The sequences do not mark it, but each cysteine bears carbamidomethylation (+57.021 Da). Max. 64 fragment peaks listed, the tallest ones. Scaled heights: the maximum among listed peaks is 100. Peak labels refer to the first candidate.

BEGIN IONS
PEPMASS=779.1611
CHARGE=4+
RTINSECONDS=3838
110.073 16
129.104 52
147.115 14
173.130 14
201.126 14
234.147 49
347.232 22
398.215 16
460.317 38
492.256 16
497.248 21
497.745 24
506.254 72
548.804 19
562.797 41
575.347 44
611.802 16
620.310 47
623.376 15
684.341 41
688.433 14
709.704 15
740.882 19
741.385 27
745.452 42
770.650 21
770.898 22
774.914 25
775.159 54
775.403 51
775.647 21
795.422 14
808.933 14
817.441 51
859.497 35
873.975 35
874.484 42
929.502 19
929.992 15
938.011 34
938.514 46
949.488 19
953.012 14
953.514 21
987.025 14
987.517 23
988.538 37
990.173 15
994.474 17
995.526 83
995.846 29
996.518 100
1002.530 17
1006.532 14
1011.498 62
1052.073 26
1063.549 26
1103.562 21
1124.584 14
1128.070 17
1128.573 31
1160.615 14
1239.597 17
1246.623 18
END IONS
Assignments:
- y14++, 817.44
- y16++, 938.01
- y17++, 995.53
- y18++, 1052.07
- y26+++, 995.85
- b5, 623.38
- b7, 795.42
- b7++, 398.22
- b9, 1011.50
- b9++, 506.25
- b10, 1124.58
- b10++, 562.80
- b11, 1239.60
- b11++, 620.31
- b12++, 684.34
- b13++, 740.88
- y14-NH3++, 808.93
- y16-NH3++, 929.50
- y17-NH3++, 987.03
- b9-NH3, 994.47
- b9-H2O++, 497.25
- b9-NH3++, 497.75
- b11-NH3++, 611.80
- p-NH3++++, 774.91
- H immonium, 110.07
- b13++ M+1, 741.39
- p-NH3++++ M+1, 775.16
- p-NH3++++ M+2, 775.40
- y16++ M+1, 938.51
- y17-NH3++ M+1, 987.52
Interpretation: KPLFHGDSEIDQLFRIFRALGTPNNEV
P(correct): 90%
Theoretical neutral mass: 3112.6094 Da
Precursor error: +1.9 ppm
Backbone bonds with an ion: 8 of 26
Source protein: Cyclin-dependent kinase 1 (CDK1, P06493)
Species: Homo sapiens

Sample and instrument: The specimen is from Homo sapiens. The fragmentation method was HCD.